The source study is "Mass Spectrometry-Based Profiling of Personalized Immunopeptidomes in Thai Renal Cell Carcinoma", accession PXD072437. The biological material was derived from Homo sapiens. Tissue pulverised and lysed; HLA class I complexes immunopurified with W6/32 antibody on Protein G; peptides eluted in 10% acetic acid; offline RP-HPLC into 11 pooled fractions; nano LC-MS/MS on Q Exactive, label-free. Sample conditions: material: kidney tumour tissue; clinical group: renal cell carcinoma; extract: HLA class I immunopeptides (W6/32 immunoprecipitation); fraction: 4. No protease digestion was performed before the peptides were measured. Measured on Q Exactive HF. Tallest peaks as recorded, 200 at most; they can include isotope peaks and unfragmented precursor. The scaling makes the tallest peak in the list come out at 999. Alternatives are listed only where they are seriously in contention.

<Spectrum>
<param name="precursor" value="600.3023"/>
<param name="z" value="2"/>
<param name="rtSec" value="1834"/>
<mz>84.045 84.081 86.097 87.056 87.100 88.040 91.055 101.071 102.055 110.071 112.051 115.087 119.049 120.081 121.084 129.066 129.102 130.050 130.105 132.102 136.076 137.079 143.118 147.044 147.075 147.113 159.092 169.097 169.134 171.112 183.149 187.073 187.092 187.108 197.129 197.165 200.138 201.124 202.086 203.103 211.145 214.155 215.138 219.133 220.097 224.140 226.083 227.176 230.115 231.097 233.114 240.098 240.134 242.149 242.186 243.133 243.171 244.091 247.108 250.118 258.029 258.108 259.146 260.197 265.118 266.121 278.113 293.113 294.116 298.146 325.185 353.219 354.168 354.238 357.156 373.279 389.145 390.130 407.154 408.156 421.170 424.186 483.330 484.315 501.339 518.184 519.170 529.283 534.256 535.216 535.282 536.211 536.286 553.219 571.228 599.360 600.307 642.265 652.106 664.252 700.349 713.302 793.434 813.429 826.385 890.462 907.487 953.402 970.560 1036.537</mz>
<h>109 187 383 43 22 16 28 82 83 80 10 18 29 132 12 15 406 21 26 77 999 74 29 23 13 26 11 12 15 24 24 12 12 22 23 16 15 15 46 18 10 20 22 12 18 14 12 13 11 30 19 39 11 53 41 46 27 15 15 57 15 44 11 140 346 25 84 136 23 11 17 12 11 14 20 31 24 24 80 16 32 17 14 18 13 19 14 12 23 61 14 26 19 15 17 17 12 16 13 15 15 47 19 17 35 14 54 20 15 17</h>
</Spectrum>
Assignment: YENYEQIKL (confidence 99%)
Modified residues: none
Mass error: +2.5 ppm
Cleavages seen: 7 of 8
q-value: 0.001
From protein: E3 ubiquitin-protein ligase TTC3 (TTC3, P53804)
Taxon: Homo sapiens
Neutral mass: 1198.590 Da
Peaks accounted for: 136.076 = Imm-Y; 86.097 = Imm-L/I; 265.118 = a2; 84.081 = Imm-K-NH3; 260.197 = y2; 293.113 = b2; 84.045 = Imm-E-H2O; 278.113 = int. NY; 102.055 = Imm-E; 101.071 = Imm-Q; 407.154 = b3; 132.102 = y1; 137.079 = Imm-Y+i; 535.216 = int. NYEQ; 250.118 = int. NY-CO; 907.487 = y7; 242.149 = int. QI; 258.108 = int. EQ; 87.056 = Imm-N; 242.186 = y2-H2O; 240.098 = int. EQ-H2O; 421.170 = int. YEQ; 373.279 = y3; 243.171 = y2-NH3; 266.121 = a2+i; 390.130 = b3-NH3; 389.145 = b3-H2O; 294.116 = b2+i; 534.256 = int. YEQI; 87.100 = Imm-L/I+i; 214.155 = int. QI-CO; 484.315 = y4-NH3; 1036.537 = y8; 408.156 = b3+i; 244.091 = int. EN; 890.462 = y7-NH3; 483.330 = y4-H2O; 501.339 = y4; 226.083 = int. EN-H2O; 230.115 = int. EQ-CO